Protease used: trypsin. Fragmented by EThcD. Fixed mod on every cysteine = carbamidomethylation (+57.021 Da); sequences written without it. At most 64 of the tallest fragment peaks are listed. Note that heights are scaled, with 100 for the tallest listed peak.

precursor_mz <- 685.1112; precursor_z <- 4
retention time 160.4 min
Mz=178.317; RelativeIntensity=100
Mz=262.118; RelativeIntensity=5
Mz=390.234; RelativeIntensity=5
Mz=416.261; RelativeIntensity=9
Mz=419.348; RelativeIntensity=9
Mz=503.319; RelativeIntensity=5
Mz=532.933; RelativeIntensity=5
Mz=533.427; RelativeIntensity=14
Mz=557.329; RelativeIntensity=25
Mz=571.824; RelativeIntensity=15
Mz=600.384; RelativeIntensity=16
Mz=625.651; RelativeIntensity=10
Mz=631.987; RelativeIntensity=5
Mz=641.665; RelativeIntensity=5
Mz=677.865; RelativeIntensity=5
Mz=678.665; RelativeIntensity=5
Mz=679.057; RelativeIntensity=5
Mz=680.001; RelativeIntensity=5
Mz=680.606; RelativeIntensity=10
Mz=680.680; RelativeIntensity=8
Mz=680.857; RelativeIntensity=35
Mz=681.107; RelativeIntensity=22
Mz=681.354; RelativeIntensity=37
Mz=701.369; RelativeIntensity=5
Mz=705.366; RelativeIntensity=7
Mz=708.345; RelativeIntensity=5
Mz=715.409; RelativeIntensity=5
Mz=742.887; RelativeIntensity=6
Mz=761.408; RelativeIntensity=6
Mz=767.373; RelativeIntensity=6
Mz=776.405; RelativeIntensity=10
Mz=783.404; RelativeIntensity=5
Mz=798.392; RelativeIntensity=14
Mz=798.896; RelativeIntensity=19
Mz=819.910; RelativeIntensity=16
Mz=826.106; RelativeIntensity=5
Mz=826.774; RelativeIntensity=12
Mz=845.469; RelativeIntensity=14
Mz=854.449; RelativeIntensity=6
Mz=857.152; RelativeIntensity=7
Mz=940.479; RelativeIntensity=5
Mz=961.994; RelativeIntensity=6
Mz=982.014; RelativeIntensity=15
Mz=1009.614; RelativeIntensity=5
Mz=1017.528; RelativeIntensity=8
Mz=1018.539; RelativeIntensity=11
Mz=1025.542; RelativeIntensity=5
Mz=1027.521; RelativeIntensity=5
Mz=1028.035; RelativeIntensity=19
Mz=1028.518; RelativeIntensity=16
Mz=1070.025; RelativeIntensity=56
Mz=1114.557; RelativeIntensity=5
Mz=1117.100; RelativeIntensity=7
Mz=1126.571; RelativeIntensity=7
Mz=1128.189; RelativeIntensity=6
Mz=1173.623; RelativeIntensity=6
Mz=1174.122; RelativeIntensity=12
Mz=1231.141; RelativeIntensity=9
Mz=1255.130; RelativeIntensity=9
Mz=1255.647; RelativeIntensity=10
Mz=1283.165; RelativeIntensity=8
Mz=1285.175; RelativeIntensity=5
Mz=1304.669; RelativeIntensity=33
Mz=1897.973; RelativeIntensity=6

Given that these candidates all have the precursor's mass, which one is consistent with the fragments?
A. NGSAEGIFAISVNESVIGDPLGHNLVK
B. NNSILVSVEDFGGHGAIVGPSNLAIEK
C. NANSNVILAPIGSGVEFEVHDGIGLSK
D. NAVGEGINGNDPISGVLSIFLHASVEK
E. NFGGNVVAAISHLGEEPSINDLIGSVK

Choice E (NFGGNVVAAISHLGEEPSINDLIGSVK).

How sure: 0.99
Assignments:
  390.234 y4
  503.319 y5
  845.469 y8
  571.824 y11^2
  854.449 y16^2
  1025.542 y20^2
  826.106 y25^3
  600.384 z6
  715.409 z7
  982.014 z19^2
  1017.528 z20^2
  1173.623 z23^2
  262.118 b2
  798.392 b16^2
  705.366 c7
  776.405 c8
  677.865 c14^2
  1070.025 c21^2
  1126.571 c22^2
  1255.130 c25^2
  1304.669 c26^2
  680.606 precursor-H2O^4
  680.857 precursor-NH3^4
  681.107 precursor-NH3^4 isotope
  681.354 precursor-NH3^4 2nd isotope
  798.896 b16^2 isotope
  1174.122 z23^2 isotope